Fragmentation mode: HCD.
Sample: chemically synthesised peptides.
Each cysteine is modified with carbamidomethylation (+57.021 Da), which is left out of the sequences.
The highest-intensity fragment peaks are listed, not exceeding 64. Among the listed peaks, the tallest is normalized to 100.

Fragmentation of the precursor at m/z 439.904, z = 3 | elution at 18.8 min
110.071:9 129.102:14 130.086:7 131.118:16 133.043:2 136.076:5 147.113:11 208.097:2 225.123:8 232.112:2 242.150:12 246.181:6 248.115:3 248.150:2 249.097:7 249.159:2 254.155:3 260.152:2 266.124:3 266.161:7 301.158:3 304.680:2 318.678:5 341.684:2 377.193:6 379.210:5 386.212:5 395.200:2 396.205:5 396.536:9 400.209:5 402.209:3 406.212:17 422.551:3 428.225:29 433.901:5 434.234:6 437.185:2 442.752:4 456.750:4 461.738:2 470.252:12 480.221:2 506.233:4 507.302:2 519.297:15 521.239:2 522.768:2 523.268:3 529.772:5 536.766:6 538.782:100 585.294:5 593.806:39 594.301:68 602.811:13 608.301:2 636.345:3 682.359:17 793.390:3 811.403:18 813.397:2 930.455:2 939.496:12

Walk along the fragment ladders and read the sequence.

The neutral mass is 1316.690 Da for the 3+ precursor at m/z 439.904.

From the C-terminus, the y series, with water plus one proton (19.018) as its origin:
y1 147.113: +128.095 = K
y2 246.181: +99.068 = V
y3 406.212: +160.031 = C(+57.02)
y4 519.297: +113.085 = L/I
y5 682.359: +163.062 = Y
y6 811.403: +129.044 = E
y7 939.496: +128.093 = K
Beyond the last y ion, up to the whole peptide (MH+): 378.20 = an unresolved gap

Starting from a proton (1.007), the b series reads from the N-terminus:
b2 242.150: +241.143 = a gap that could be L/I + Q
b3 379.210: +137.060 = H
b4 507.302: +128.092 = K
b5 636.345: +129.043 = E

Sequence with mass gaps: <gap 241.143>HKEYLCVK. Read L as L or I.

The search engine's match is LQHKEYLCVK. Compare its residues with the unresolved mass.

241.143 Da is LQ, whose residues add up to 241.143.
The peptide's calculated mass is 1316.691 Da.

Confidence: 99%
Labelled peaks: 147.113: y1+; 246.181: y2+; 406.212: y3+; 519.297: y4+; 260.152: y4++; 682.359: y5+; 341.684: y5++; 811.403: y6+; 939.496: y7+; 470.252: y7++; 538.782: y8++; 602.811: y9++; 402.209: y9+++; 242.150: b2+; 379.210: b3+; 507.302: b4+; 254.155: b4++; 636.345: b5+; 318.678: b5++; 400.209: b6++; 456.750: b7++; 536.766: b8++; 129.102: y1-H2O+; 130.086: y1-NH3+; 793.390: y6-H2O+; 461.738: y7-NH3++; 529.772: y8-H2O++; 593.806: y9-H2O++; 594.301: y9-NH3++; 225.123: b2-NH3+; 433.901: p-H2O+++; 266.124: int(QH); 266.161: int(HK); 437.185: int(YLC); 110.071: imm(H); 133.043: imm(C(cam)); 136.076: imm(Y); 434.234: p-H2O+++ isotope